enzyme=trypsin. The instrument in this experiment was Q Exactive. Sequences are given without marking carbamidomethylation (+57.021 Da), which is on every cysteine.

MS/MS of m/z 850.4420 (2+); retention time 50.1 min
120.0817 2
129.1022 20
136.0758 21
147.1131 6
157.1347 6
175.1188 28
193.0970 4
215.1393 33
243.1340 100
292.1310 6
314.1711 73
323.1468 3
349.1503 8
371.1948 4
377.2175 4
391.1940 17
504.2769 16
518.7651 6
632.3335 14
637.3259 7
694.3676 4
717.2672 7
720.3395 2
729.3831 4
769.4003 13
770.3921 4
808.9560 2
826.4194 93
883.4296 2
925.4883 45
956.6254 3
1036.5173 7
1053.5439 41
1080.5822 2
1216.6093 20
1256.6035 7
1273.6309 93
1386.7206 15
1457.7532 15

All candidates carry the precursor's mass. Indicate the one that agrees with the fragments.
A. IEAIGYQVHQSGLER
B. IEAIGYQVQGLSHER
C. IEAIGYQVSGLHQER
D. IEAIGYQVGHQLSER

Final answer: D, IEAIGYQVGHQLSER. Series b and y, matched ions: 12 for A, 12 for B, 12 for C and 16 for D.

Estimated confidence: 99%
Peak labels: 136.0758 Y immonium, 175.1188 y1, 215.1393 a2, 243.1340 b2, 292.1310 internal YQ, 314.1711 b3, 323.1468 internal GHQ, 349.1503 internal GYQ, 371.1948 internal EAIG, 391.1940 y3, 504.2769 y4, 518.7651 y9-NH3++, 632.3335 y5, 637.3259 y11++, 729.3831 y13++, 769.4003 y6, 826.4194 y7, 925.4883 y8, 1036.5173 y9-NH3, 1053.5439 y9, 1216.6093 y10, 1256.6035 y11-NH3, 1273.6309 y11, 1386.7206 y12, 1457.7532 y13